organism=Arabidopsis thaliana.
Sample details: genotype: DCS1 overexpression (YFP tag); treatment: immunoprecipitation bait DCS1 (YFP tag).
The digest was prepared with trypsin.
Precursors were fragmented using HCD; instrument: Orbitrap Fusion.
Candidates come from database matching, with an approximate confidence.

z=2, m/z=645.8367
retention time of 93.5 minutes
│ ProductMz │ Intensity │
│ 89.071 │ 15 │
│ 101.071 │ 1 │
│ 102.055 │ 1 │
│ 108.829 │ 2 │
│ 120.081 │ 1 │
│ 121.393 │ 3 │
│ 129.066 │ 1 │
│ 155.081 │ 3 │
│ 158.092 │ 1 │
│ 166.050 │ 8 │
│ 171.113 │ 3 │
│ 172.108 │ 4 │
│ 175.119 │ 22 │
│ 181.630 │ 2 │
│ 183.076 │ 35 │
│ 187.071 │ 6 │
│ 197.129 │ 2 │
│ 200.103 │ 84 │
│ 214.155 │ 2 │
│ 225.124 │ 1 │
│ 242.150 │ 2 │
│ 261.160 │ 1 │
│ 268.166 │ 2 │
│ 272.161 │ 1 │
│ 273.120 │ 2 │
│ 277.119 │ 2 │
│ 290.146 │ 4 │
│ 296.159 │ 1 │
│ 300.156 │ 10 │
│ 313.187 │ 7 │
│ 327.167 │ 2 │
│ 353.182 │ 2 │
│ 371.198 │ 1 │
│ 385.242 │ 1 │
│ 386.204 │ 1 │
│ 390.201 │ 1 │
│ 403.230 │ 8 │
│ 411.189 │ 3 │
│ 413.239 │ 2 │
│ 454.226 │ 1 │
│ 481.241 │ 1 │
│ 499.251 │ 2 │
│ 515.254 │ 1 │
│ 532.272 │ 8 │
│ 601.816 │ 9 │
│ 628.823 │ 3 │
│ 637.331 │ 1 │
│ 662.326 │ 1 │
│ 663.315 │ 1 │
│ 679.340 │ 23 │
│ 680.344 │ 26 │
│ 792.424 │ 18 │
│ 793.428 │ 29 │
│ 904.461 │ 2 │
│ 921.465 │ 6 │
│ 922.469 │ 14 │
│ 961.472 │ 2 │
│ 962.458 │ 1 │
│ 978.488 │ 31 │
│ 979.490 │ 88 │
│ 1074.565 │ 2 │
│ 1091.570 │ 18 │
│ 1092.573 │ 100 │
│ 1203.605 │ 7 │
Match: AQLGEIFELDR
Reliability: secure
Modified residues: none | Formula: C57H91N15O19 | Precursor mass error: -2.1 ppm | Bond coverage: 9 of 10 | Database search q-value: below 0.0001 | From protein: Photosystem II CP47 reaction center protein (psbB, P56777) | Location: 424-434 | Organism: Arabidopsis thaliana | Observed mass: 1289.659 Da | Order not shown by the fragments: A1-Q2
Assignments: y1 (175.119) | y2 (290.146) | y3 (403.230) | y4 (532.272) | y5 (679.340) | y6 (792.424) | y7 (921.465) | y8 (978.488) | y9 (1091.570) | b2 (200.103) | b3 (313.187) | b5 (499.251) | y1-NH3 (158.092) | y2-NH3 (273.120) | y3-NH3 (386.204) | b2-NH3 (183.076) | b3-NH3 (296.159) | b4-NH3 (353.182) | b5-H2O (481.241) | a2 (172.108) | p-NH3^2+ (637.331) | LG internal (171.113) | GE internal (187.071) | QL-CO internal (214.155) | QL internal (242.150) | IF internal (261.160) | FE internal (277.119) | LGE internal (300.156) | EIF internal (390.201) | LGEI internal (413.239) | immonium Q (101.071) | immonium E (102.055) | immonium F (120.081)